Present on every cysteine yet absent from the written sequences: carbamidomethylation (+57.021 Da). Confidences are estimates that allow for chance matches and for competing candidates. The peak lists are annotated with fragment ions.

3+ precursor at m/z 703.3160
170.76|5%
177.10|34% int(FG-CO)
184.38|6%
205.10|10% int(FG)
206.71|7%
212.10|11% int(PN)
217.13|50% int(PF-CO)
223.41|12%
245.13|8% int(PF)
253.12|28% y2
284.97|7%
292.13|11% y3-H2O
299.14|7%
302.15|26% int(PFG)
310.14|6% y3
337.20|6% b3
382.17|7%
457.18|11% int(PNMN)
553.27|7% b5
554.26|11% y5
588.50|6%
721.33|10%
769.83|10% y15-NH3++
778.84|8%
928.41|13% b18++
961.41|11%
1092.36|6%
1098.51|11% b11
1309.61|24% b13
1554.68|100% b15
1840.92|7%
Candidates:
#1 KAHSEKGGGDMPNMNPFGFS | good, 90%
Modified residues: none
Elemental formula: C90H134N26O29S2
Cleavages seen: 7 of 19
Taxon: Nitrososphaera viennensis
Measured neutral mass: 2106.926 Da
Residues whose order the peaks leave open: K1-H3, S4-E5, K6-M11, P12-N13, M14-N15, P16-F17, F19-S20

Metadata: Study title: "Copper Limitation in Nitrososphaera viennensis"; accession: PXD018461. Sample from Nitrososphaera viennensis EN76. Proteins were subjected to digestion with trypsin. The experiment used Q Exactive Plus as its mass spectrometer. Peaks come from MaxQuant's processed lists, in which most multiply charged fragments are given as 1+.